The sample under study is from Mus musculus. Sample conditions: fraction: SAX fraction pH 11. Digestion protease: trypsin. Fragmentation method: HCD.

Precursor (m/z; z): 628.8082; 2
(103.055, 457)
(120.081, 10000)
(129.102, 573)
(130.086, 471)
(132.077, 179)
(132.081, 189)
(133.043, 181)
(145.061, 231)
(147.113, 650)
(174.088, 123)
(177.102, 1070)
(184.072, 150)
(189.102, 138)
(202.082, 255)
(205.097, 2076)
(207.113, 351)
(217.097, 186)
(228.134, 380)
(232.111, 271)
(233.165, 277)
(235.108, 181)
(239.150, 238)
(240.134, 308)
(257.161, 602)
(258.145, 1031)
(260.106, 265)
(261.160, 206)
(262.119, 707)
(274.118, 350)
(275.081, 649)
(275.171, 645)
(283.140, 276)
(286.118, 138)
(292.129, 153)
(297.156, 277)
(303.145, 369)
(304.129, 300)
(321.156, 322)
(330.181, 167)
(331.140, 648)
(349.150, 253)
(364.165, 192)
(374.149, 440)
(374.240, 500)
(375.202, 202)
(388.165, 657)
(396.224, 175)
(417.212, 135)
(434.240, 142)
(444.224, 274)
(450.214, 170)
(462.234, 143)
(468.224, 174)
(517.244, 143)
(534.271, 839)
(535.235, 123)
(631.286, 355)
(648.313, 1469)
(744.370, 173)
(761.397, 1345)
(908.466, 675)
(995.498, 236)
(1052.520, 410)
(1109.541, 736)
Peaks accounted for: Imm-F = 120.081, y1-H2O = 129.102, y1-NH3 = 130.086, Imm-C(cam) = 133.043, int(GS) = 145.061, y1 = 147.113, a2 = 177.102, int(GGS-H2O) = 184.072, int(GGS) = 202.082, b2 = 205.097, int(SF-CO) = 207.113, int(SF-H2O) = 217.097, int(LN) = 228.134, int(C[Carbamidomethyl]V-CO) = 232.111, int(FL-CO) = 233.165, int(SF) = 235.108, y2-H2O = 257.161, y2-NH3 = 258.145, int(C[Carbamidomethyl]V) = 260.106, int(FL) = 261.160, b3 = 262.119, int(GSF-H2O) = 274.118, int(NC[Carbamidomethyl]) = 275.081, y2 = 275.171, int(GSF) = 292.129, a4 = 321.156, b4-H2O = 331.140, b4 = 349.150, int(NC[Carbamidomethyl]V) = 374.149, y3 = 374.240, int(FLN) = 375.202, int(LNC[Carbamidomethyl]) = 388.165, int(SFLN) = 462.234, y4-NH3 = 517.244, y4 = 534.271, int(FLNC[Carbamidomethyl]) = 535.235, y5-NH3 = 631.286, y5 = 648.313, y6-NH3 = 744.370, y6 = 761.397, y7 = 908.466, y8 = 995.498, y9 = 1052.520, y10 = 1109.541
Proposed sequence: FGGSFLNC[Carbamidomethyl]VQK, 99%
Modifications: carbamidomethylation on C8
Calculated monoisotopic mass: 1255.6019 Da
Precursor mass error: -0.1 ppm
Explained intensity: 88%
Backbone bonds with an ion: 10 of 10
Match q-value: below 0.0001
From protein: Queuosine 5'-phosphate N-glycosylase/hydrolase (QNG1, G3X8U3)
Protein's organism: Mus musculus
Measured neutral mass: 1255.602 Da